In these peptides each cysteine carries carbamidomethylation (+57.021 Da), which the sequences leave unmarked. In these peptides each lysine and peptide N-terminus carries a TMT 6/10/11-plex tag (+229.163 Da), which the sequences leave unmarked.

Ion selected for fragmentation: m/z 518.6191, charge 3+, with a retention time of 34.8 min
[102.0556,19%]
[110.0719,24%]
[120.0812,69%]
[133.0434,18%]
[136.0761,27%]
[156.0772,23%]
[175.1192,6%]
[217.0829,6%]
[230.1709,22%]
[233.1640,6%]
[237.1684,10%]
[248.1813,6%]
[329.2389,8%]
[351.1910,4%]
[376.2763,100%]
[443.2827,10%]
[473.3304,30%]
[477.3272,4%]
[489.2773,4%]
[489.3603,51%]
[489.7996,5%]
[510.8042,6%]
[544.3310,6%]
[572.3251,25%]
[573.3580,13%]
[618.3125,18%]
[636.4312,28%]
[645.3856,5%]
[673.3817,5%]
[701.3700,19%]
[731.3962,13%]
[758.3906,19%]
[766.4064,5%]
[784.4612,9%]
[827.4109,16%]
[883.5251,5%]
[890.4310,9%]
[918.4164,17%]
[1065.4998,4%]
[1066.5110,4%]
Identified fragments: y1 +K (376.2763) | y2 +I (489.3603) | y3 +F (636.4312) | b1 +V (329.2389) | b2 +N (443.2827) | b3 +E (572.3251) | b4 +E (701.3700) | b5 +G (758.3906) | b6 +C (918.4164) | a3 (544.3310) | a6 (890.4310) | immonium E (102.0556) | immonium F (120.0812) | immonium C(cam) (133.0434) | cleaved tag (230.1709)
What it could be:
1. VNEEGCFIK [99%]
Modified residues: only the fixed ones
Elemental formula: C63[13C]8H114N14[15N]2O20S
Error: +1.9 ppm
Explained intensity: 62%
Bonds covered: 8 of 8
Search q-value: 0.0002
From protein: Tetraspanin (Tspan6, A0A8I6A7Q5)
Location: 192-200
Protein's organism: Rattus norvegicus

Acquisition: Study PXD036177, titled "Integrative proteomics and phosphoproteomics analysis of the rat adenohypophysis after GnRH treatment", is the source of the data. The sample was taken from Rattus norvegicus. Experimental condition: material: adenohypophysis; multiplexed conditions: negative control and GnRH (gonadorelin) treated. Digest: trypsin. Instrument: Q Exactive HF; fragmentation: HCD.